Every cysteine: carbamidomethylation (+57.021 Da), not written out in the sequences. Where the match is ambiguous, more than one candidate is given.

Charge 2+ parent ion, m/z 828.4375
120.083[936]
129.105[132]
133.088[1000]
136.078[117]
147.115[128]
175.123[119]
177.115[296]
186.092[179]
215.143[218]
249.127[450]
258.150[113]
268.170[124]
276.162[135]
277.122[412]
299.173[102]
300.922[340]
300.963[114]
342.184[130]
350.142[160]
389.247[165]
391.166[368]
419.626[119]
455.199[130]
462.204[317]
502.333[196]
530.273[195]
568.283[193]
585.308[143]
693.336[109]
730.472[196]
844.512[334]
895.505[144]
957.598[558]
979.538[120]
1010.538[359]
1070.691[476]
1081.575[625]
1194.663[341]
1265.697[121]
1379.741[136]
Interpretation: FENALADMYVLIEK [99%]
PTMs: none; Formula: C76H118N16O23S; Monoisotopic mass: 1654.8276 Da; Intensity explained: 52%; Bond coverage: 10 of 13; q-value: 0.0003; Measured neutral mass: 1654.860 Da
Fragment annotation: {"y1": 147.115, "y2": 276.162, "y3": 389.247, "y4": 502.333, "y7": 895.505, "y8": 1010.538, "y9": 1081.575, "y10": 1194.663, "y11": 1265.697, "y12": 1379.741, "b2": 277.122, "b3": 391.166, "b4": 462.204, "y1-18": 129.105, "y2-18": 258.150, "a2": 249.127, "int(NA)": 186.092, "int(NAL)": 299.173, "imm F": 120.083, "imm Y": 136.078}

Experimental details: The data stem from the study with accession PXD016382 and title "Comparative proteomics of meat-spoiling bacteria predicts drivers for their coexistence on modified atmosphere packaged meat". Sample conditions: material: bacterial cells; medium: meat simulation medium; time: exponential growth phase. Protease: trypsin. Instrument: Q Exactive HF-X (fragmentation by HCD).